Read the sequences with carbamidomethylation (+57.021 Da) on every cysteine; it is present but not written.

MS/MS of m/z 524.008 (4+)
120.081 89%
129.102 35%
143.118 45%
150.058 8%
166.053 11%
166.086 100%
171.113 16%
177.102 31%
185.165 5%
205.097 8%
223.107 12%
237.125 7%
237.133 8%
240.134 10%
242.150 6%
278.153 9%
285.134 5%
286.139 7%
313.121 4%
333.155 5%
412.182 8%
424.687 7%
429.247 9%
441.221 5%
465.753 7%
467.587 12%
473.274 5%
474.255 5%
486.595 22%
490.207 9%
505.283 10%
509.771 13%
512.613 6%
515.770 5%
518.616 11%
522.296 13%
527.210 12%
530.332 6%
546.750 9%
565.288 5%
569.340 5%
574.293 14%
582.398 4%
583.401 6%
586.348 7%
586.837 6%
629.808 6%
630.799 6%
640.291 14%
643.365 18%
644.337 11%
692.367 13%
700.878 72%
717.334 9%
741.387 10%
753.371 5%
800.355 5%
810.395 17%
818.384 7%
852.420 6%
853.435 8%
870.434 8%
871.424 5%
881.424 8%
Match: GFVHFETQEAAERAIEKM, 0.99
PTMs: none
Chemical formula: C92H141N25O29S
Monoisotopic mass: 2092.0048 Da
Share of listed intensity explained: 25%
Bond coverage: 10 of 17
Protein match: Polyadenylate-binding protein 1 (PABPC1, P11940)
Protein's organism: Homo sapiens
Observed mass: 2092.003 Da
Interpreted peaks: immonium F = 120.08, y1 = 150.06, a2 = 177.10, b2 = 205.10, y2 = 278.15, b4 = 441.22, y8++ = 474.26, y9++ = 509.77, y10-H2O++ = 565.29, y10++ = 574.29, y11-NH3++ = 629.81, b6 = 717.33, y13++ = 753.37, b7 = 818.38

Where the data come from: The sample was taken from Homo sapiens. Sample details: strain: HEK 293T; extract: chymotrypsin digest. The sample was digested using chymotrypsin. Mass spectrometer: Q Exactive. Fragmentation method: HCD.